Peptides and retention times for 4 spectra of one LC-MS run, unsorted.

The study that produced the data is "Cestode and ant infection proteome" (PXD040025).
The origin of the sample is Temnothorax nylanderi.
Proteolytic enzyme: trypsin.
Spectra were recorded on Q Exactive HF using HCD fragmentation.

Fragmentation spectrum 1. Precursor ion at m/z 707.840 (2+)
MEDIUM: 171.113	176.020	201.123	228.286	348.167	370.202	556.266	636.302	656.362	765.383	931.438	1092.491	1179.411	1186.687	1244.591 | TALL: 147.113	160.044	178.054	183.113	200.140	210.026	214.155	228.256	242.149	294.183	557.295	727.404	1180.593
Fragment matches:
ion	m/z
y1	147.113
b1	171.113
a2	214.155
b2	242.149
y2	294.183
b3	370.202
y4	556.266
y7	931.438
Interpretation: [Carbamidomethyl]-IAQNM[Oxidation]DIFDFK (90%)
Retention time: 84.1 min

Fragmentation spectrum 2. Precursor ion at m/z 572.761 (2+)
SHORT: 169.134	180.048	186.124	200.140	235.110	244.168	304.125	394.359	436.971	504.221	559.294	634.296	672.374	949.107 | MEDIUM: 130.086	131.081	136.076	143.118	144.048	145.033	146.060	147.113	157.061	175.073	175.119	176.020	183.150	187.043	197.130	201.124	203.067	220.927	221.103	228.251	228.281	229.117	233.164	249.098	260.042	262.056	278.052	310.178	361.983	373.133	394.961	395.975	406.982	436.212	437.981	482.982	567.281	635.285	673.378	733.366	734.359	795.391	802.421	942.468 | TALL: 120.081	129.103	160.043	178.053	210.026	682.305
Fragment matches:
ion	m/z
immonium F	120.081
y1-H2O	129.103
y1-NH3	130.086
immonium Y	136.076
y1	147.113
a2	175.073
b2	203.067
y2	310.178
y4	567.281
y5	682.305
y6	795.391
y7	942.468
Interpretation: SDFLDEQYK (99%)
Retention time: 57.8 min

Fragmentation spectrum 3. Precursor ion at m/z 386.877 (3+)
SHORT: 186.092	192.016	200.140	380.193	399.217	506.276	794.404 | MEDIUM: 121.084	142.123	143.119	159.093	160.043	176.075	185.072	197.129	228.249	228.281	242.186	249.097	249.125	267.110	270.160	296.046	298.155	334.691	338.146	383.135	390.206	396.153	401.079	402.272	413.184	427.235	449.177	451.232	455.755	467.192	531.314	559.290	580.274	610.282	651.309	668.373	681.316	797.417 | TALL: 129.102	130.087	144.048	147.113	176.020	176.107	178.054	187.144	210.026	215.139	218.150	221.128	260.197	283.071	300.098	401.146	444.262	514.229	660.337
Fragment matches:
ion	m/z
y1-H2O	129.102
y1-NH3	130.087
y1	147.113
y2-H2O	200.140
y2	218.150
a2	221.128
b2	249.125
y6^2	334.691
internal-HEA	338.146
internal-LEH	380.193
y7-H2O^2	390.206
internal-EHE	396.153
y7^2	399.217
y4	402.272
internal-HEAI	451.232
y8^2	455.755
internal-EHEA	467.192
y9^2	506.276
y5	531.314
y6	668.373
y7	797.417
Interpretation: FTLEHEAIAK (99%)
Retention time: 48.1 min

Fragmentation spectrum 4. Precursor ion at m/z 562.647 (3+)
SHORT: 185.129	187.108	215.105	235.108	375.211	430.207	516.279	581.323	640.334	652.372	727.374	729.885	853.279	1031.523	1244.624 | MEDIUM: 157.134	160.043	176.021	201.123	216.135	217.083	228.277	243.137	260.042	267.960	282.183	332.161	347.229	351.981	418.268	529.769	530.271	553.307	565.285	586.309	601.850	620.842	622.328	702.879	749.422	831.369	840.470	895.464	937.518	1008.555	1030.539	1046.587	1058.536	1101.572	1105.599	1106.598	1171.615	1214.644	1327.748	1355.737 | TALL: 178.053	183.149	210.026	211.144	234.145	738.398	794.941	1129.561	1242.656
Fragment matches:
ion	m/z
internal-LA-CO	157.134
a2	183.149
internal-LA	185.129
y4-NH3^2	201.123
b2	211.144
y2-H2O	216.135
y2	234.145
internal-AY	235.108
b3	282.183
internal-PAY	332.161
y3	347.229
y7^2	375.211
y4	418.268
internal-ASDR	430.207
internal-PAYAL	516.279
b11^2	553.307
y5	581.323
y11^2	601.850
b6-H2O	622.328
b6	640.334
y6	652.372
y13^2	702.879
y14-NH3^2	729.885
y14^2	738.398
y7	749.422
y15^2	794.941
b9	937.518
y10	1046.587
b11	1105.599
b11 iso1	1106.598
Interpretation: PLASDRPISPAYALSK (99%)
Retention time: 86.1 min